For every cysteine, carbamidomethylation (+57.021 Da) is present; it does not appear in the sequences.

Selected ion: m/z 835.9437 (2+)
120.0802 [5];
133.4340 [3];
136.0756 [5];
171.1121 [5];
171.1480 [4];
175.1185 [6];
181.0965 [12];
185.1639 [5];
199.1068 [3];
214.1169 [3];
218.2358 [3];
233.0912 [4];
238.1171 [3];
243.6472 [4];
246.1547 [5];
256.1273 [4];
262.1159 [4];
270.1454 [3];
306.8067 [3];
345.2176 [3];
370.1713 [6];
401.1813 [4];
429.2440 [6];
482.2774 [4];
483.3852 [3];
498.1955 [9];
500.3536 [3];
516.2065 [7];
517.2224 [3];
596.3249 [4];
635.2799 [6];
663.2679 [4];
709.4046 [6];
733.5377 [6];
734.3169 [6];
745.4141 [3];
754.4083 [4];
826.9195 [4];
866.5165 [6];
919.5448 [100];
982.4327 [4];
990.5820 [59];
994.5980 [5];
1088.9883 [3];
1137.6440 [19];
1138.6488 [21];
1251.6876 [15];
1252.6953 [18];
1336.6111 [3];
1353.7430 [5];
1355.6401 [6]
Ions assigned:
| m/z | ion |
|---|---|
| 175.1185 | y1 |
| 246.1547 | y2 |
| 345.2176 | y3 |
| 482.2774 | y4 |
| 596.3249 | y5 |
| 709.4046 | y6 |
| 919.5448 | y8 |
| 990.5820 | y9 |
| 1137.6440 | y10 |
| 1252.6953 | y11 |
| 1353.7430 | y12 |
| 754.4083 | y14^2+ |
| 401.1813 | b4-18 |
| 516.2065 | b5-18 |
| 663.2679 | b6-18 |
| 734.3169 | b7-18 |
| 826.9195 | prec-18^2+ |
| 171.1121 | internal VA |
| 181.0965 | internal PT-18 |
| 199.1068 | internal PT |
| 238.1171 | internal GPT-18 |
| 256.1273 | internal GPT |
| 120.0802 | immonium F |
| 136.0756 | immonium Y |
| 1138.6488 | y10 isotope |
Rank 1: YGPTN(deam)FAPIINHVAR [tentative] or YGPTNFAPIINHVAR via the M+1 peak [tentative]
From protein: Copine-1 (CPNE1, Q99829)
Species: Homo sapiens

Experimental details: Origin (species): Homo sapiens. Lysis, acetone precipitation, two-step trypsin digestion; some samples high-pH fractionated; nano-LC (100 cm column, 3 h gradient) on Orbitrap, data-dependent HCD; MaxQuant SILAC (13C6 Arg/Lys) quantification. Sample conditions: strain: HCA2-hTert; material: primary fibroblasts; genotype: ATG7 knockout; treatment: heavy SILAC labeling (13C6 Arg, 13C6 Lys); time: 2 days of labeling; medium: SILAC MEM with 15% dialyzed FBS; setting: confluent quiescent culture. Precursors were fragmented using HCD.